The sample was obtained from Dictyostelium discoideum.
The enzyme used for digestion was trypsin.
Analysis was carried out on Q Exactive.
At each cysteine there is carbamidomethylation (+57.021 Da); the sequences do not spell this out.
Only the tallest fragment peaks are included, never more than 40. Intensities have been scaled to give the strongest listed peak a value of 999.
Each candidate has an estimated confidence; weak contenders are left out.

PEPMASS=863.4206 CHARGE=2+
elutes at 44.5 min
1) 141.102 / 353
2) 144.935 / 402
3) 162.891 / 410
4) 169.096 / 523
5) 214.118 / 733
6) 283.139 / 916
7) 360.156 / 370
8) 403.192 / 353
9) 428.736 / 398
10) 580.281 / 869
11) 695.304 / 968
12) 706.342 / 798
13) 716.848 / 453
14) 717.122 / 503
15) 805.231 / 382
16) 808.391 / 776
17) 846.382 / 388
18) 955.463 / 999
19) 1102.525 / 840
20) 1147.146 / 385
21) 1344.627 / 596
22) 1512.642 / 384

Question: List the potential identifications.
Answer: VNPANQFFIDQYNR
Conf.: 99%
Alternative assignments: none

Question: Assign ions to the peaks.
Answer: 141.102 = internal PA-CO, 169.096 = internal PA, 214.118 = b2, 283.139 = internal NPA, 580.281 = y4, 695.304 = y5, 808.391 = y6, 955.463 = y7, 1102.525 = y8, 1344.627 = y10

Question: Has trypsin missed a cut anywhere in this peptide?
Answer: No missed cleavages.